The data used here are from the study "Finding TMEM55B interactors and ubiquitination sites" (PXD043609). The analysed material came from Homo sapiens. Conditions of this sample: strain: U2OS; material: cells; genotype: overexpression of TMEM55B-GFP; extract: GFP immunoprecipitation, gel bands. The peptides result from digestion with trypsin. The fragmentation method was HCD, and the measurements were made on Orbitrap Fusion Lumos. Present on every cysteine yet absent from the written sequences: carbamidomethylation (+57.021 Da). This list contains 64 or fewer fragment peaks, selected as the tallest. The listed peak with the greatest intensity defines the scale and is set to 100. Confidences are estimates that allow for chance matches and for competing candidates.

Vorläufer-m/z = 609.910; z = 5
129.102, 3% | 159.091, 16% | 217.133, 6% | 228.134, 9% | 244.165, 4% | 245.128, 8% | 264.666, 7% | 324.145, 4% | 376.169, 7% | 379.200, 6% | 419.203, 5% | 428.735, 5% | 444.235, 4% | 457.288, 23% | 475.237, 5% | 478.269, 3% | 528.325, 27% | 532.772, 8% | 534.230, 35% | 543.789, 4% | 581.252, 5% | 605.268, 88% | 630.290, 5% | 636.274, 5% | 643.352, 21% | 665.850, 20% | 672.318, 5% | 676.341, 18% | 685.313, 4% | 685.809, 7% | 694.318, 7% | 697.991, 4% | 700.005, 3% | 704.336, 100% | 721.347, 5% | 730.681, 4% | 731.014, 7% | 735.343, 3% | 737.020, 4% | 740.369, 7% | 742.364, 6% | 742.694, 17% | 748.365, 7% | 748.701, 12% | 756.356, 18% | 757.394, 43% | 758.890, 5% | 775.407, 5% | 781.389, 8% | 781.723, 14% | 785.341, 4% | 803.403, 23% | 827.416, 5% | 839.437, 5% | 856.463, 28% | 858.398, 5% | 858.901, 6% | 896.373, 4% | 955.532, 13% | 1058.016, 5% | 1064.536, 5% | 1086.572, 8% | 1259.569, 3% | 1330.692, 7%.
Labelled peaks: y2 +PK at 244.165, y5 +GRA at 528.325, y5^2 at 264.666, y9 at 955.532, y9^2 at 478.269, y17^3 at 672.318, y18^2 +L at 1064.536, y1-H2O at 129.102, y13-H2O^2 at 756.356
Peptide: LTSELNFLLQEIDNCYHRAAEGRAPK
Match confidence: 0.60
Competing matches: none in contention
Precursor neutral mass: 3044.514 Da